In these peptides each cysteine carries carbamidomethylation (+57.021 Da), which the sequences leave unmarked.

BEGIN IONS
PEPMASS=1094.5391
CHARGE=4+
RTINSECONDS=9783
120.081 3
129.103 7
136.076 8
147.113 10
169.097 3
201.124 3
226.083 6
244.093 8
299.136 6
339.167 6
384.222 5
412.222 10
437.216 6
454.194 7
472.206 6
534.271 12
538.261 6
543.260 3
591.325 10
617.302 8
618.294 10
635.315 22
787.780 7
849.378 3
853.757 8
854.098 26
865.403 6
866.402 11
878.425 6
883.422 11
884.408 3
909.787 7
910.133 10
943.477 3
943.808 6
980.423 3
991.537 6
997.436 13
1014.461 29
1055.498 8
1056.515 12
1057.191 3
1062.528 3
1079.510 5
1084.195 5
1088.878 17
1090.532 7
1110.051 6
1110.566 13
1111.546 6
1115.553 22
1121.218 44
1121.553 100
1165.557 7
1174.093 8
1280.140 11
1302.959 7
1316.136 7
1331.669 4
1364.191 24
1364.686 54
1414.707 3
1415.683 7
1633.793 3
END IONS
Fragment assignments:
| m/z | ion |
|---|---|
| 147.113 | y1+ +K |
| 1110.051 | y20++ |
| 1174.093 | y21++ +Q |
| 1280.140 | y23++ +PD |
| 853.757 | y23+++ |
| 1364.191 | y25++ +PA |
| 909.787 | y25+++ |
| 1414.707 | y26++ +T |
| 943.477 | y26+++ |
| 1056.515 | y29+++ +PNQ |
| 1088.878 | y30+++ +P |
| 1121.218 | y31+++ +P |
| 244.093 | b2+ +EN |
| 472.206 | b4+ +LD |
| 883.422 | b8+ |
| 1014.461 | b9+ +M |
| 129.103 | y1-H2O+ |
| 226.083 | b2-H2O+ |
| 339.167 | b3-H2O+ |
| 454.194 | b4-H2O+ |
| 865.403 | b8-H2O+ |
| 866.402 | b8-NH3+ |
| 997.436 | b9-NH3+ |
| 299.136 | internal PSN |
| 412.222 | internal PSNL |
| 437.216 | internal PPNQ |
| 534.271 | internal PPPNQ |
| 538.261 | internal PPNQT |
| 543.260 | internal PSNLM |
| 635.315 | internal PPPNQT |
| 120.081 | imm F |
| 943.808 | y26+++ isotope |
| 1121.553 | y31+++ isotope |
| 1364.686 | y25++ isotope |
Suggested sequence: ENLDPSNLMPPPNQTPAPDQPFALSTVREESSIPRADSEK - good, 90%
Calculated mass: 4374.1074 Da | Precursor mass error: +4.5 ppm | Intensity explained: 69% | Bond coverage: 12 of 39 | Residues whose order the peaks leave open: E1-N2, L3-D4, P5-L8, P12-Q14, P16-A17, P18-D19, P21-E39

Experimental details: Sample species: Homo sapiens. Recorded for this sample: method: Q Exactive, LC-MS/MS. Proteolysis: trypsin. The peptide ions were fragmented by HCD.